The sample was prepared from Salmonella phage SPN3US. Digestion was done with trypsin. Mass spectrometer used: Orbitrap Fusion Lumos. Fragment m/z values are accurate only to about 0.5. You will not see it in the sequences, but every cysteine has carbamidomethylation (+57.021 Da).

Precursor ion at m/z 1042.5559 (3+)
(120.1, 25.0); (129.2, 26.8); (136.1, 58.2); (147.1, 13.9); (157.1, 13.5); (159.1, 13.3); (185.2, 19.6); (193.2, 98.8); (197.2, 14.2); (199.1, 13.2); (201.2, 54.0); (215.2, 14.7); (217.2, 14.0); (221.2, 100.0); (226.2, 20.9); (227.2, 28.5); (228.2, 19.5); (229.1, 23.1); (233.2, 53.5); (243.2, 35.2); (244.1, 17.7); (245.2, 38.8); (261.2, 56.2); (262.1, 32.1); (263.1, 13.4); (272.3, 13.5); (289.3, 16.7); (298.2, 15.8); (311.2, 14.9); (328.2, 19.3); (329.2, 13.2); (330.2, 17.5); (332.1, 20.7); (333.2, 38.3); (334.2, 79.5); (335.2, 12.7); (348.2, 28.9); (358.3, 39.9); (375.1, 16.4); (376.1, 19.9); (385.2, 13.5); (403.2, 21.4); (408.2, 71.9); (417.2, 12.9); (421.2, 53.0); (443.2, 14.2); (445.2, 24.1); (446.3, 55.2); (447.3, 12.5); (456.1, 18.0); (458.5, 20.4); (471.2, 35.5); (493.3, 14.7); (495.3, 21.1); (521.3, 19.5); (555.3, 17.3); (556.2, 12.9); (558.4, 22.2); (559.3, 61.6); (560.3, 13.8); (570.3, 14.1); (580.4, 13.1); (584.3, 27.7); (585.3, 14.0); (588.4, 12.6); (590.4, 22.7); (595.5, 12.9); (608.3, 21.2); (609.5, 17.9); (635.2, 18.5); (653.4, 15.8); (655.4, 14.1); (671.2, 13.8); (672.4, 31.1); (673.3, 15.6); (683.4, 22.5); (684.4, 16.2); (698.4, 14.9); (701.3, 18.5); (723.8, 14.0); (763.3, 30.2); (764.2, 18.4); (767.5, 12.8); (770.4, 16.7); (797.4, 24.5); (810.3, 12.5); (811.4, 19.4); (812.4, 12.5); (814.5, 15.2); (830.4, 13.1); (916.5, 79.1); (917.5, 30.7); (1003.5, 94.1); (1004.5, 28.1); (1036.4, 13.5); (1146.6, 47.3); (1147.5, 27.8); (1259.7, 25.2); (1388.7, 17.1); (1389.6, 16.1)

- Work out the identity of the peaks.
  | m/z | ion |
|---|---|
| 147.1 | y1 |
| 262.1 | y2 |
| 333.2 | y3 |
| 446.3 | y4 |
| 559.3 | y5 |
| 672.4 | y6 |
| 916.5 | y8 |
| 1003.5 | y9 |
| 1146.6 | y10 |
| 1259.7 | y11 |
| 1388.7 | y12 |
| 221.2 | b2 |
| 334.2 | b3 |
| 421.2 | b4 |
| 655.4 | y6-NH3 |
| 193.2 | a2 |
| 120.1 | immonium F |
| 136.1 | immonium Y |
| 447.3 | y4 M+1 |
| 560.3 | y5 M+1 |
| 673.3 | y6 M+1 |
| 917.5 | y8 M+1 |
| 1004.5 | y9 M+1 |
| 1147.5 | y10 M+1 |
| 1389.6 | y12 M+1 |

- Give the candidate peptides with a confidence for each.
  1. GYLSPYFINKPETGAVELE(me)SPFILLADK (very likely)

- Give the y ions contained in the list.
  y1, y2, y3, y4, y5, y6, y8, y9, y10, y11 and y12.